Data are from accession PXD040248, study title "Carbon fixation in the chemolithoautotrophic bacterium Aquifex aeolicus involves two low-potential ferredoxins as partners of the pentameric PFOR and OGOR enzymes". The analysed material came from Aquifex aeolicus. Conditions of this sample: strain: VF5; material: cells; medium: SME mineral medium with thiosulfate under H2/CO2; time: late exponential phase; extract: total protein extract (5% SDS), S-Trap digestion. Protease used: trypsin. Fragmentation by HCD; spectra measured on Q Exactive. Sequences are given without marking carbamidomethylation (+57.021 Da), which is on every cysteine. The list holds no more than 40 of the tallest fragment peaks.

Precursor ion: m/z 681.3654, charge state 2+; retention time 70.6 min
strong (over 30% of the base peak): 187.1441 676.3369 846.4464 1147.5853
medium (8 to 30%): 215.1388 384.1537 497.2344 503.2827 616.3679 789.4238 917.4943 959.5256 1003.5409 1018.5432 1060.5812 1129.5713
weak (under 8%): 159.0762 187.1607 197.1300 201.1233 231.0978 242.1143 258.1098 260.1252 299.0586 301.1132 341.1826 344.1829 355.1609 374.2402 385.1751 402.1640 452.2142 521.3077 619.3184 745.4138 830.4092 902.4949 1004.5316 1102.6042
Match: TIETATEIEQVK, probability 90%
PTMs: none; Error: +5.6 ppm; Cleavages seen: 7 of 11; Protein match: Chaperone protein DnaK (dnaK, O67118); Species: Aquifex aeolicus; Observed mass: 1360.716 Da; Stretches of unproven order: T1-I2, A5-T6, Q10-K12
Peak identities: a2 at 187.1441; b2-H2O at 197.1300; b2 at 215.1388; internal ET at 231.0978; internal EQ at 258.1098; b3 at 344.1829; y3 at 374.2402; y4 at 503.2827; y5 at 616.3679; y6 at 745.4138; y8 at 917.4943; y9 at 1018.5432; y10-H2O at 1129.5713; y10 at 1147.5853